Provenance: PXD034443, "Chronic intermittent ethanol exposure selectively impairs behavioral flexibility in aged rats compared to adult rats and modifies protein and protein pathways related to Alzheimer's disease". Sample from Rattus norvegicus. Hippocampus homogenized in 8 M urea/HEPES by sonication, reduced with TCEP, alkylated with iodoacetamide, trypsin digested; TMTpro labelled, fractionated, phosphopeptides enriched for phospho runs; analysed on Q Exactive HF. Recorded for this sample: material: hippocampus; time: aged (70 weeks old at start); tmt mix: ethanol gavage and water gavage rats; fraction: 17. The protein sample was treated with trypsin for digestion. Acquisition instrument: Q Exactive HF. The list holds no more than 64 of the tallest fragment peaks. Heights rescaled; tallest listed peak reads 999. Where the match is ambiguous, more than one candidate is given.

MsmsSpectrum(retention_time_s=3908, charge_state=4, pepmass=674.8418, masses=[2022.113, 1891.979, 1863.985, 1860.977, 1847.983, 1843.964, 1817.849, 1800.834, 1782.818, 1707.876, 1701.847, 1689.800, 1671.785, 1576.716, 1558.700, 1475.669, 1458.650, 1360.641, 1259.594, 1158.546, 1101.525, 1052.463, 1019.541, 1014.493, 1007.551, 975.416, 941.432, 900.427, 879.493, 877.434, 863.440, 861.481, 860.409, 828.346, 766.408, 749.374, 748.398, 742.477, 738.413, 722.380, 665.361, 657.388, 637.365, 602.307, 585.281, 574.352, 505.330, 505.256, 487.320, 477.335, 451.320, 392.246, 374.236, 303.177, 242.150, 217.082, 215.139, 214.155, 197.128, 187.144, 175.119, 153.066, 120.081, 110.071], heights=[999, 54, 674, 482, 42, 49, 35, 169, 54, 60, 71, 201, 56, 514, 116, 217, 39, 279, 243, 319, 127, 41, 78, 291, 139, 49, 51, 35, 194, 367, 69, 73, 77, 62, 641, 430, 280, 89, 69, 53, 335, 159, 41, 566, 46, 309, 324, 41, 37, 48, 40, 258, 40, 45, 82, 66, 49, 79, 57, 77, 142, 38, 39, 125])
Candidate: (+304.21)-SIC(+57.02)TLQITDTTGSHQFPAMQR
Confidence: high, 99%
PTMs: a TMTpro tag on the N-terminus and carbamidomethylation on C3
Intensity explained: 67%
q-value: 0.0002
Order not fixed by the main ion series: A18-M19
Annotated peaks: y1 175.119, y2 303.177, y4 505.256, y5 602.307, y6 749.374, y7 877.434, y8 1014.493, y9 1101.525, y10 1158.546, y11 1259.594, y12 1360.641, y13 1475.669, y14 1576.716, y15 1689.800, y16 1817.849, b1 392.246, b2 505.330, b3 665.361, b4 766.408, b5 879.493, b6 1007.551, y5-NH3 585.281, y7-NH3 860.409, y13-NH3 1458.650, y14-H2O 1558.700, y15-H2O 1671.785, y16-NH3 1800.834, y16-H2O++ 900.427, b2-H2O 487.320, b4-H2O 748.398, b5-H2O 861.481, a2 477.335, a3 637.365, a4 738.413, internal-TL-CO 187.144, internal-TL-H2O 197.128, internal-LQ-CO 214.155, internal-TL 215.139, internal-TD 217.082, internal-LQ 242.150, imm H 110.071, imm F 120.081